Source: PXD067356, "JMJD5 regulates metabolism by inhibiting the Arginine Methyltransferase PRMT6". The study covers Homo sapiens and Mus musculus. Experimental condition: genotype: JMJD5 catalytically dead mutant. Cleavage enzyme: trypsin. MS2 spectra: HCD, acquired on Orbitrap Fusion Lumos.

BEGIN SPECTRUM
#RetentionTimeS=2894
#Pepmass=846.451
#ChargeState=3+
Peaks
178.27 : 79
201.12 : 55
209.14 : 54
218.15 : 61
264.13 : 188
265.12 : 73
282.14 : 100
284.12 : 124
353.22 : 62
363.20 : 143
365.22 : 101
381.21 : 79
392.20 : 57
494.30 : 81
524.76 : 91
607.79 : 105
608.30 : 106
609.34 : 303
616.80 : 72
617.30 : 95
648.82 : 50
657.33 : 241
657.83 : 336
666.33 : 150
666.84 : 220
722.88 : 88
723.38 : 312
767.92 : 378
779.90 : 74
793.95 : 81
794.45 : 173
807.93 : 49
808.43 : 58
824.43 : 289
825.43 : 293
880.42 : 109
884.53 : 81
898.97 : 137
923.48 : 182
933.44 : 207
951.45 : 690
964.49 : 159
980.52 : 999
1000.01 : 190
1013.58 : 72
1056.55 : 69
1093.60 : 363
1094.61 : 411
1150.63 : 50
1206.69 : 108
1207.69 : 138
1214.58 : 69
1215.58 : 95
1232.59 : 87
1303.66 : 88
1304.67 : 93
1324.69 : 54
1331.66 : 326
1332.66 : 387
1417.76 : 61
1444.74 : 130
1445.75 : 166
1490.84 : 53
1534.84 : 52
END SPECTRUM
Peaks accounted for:
mz,ion
980.52,y9
951.45,b8
1094.61,y10 isotope
1332.66,b12 isotope
1093.60,y10
657.83,b12-H2O^2 isotope
1331.66,b12
723.38,y6
609.34,y5
825.43,y7 isotope
824.43,y7
657.33,b12-H2O^2
666.84,b12^2 isotope
933.44,b8-H2O
264.13,internal-PPS-H2O
1445.75,b13 isotope
666.33,b12^2
1207.69,y11 isotope
1444.74,b13
880.42,b7
1206.69,y11
608.30,b11-H2O^2 isotope
607.79,b11-H2O^2
365.22,y3
282.14,internal-PPS
1215.58,b11-H2O isotope
617.30,b11^2 isotope
1304.67,a12 isotope
524.76,b9^2
722.88,b13^2
1303.66,a12
1232.59,b11
494.30,internal-PPSVI
793.95,y15^2
381.21,internal-PPSV
265.12,a2
616.80,b11^2
1214.58,b11-H2O
218.15,y2
808.43,b15^2 isotope
392.20,internal-PFF
201.12,y2-NH3
807.93,b15^2
Best hit: EYTTRTQAPPSVILGVTNPFFAK (prob. 99%)
Modified residues: none; Bonds covered: 13 of 22; Measured neutral mass: 2536.331 Da